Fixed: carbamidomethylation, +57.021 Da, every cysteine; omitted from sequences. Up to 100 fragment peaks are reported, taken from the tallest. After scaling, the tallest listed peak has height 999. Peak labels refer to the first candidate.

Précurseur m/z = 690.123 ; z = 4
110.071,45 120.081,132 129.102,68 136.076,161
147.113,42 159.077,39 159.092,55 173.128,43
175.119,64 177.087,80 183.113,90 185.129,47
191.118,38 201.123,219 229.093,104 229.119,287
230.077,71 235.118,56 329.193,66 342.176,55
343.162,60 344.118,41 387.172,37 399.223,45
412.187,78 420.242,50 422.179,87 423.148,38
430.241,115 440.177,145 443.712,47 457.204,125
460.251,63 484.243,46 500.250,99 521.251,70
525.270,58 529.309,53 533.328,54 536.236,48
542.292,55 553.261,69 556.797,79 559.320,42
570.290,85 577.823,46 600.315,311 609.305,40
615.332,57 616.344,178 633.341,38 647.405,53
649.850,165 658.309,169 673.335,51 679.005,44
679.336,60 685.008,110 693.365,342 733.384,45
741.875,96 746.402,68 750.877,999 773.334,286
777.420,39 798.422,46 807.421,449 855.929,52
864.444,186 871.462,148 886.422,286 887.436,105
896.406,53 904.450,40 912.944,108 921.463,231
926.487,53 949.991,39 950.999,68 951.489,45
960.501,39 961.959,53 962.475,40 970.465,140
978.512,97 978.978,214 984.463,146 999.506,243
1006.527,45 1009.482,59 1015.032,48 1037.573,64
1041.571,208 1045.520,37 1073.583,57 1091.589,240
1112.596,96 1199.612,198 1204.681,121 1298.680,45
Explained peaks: [(175.119, "y1+"), (460.251, "y4+"), (559.320, "y5+"), (616.344, "y6+"), (949.991, "y17++"), (1006.527, "y18++"), (633.341, "b6+"), (733.384, "b13++"), (950.999, "b17++"), (1015.032, "b18++"), (542.292, "y5-NH3+"), (420.242, "y8-H2O++"), (615.332, "b6-H2O+"), (1204.681, "b11-H2O+"), (110.071, "imm(H)"), (120.081, "imm(F)"), (136.076, "imm(Y)")]
Rank 1: KGTQAFLLSLYNEHGIQQLGVEVGR [strong, 90%]
Modifications: none
Elemental formula: C123H197N35O37
Intensity explained: 12%
Backbone bonds with an ion: 10 of 24
Measured neutral mass: 2756.463 Da
Order not shown by the fragments: K1-F6, S9-E13, H14-Q17, E22-G24
Looks chimeric with: LDNNLDSVSLLIDHVCSR [z=3] - b2+ 229.119, b3+ 343.162, y3+ 422.179, b4+ 457.204, y4+ 521.251, b5+ 570.290, y5+ 658.309, y6+ 773.334, y7+ 886.422, y8+ 999.506, y9+ 1112.596

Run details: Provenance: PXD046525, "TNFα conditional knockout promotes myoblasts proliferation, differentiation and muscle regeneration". The sample was prepared from Mus musculus. Experimental condition: material: primary myoblasts; genotype: floxed control (Tnf flox); time: 2 days differentiation; extract: nuclear protein fraction. Digestion was done with trypsin. Mass spectrometer Orbitrap Exploris 480, fragmentation HCD.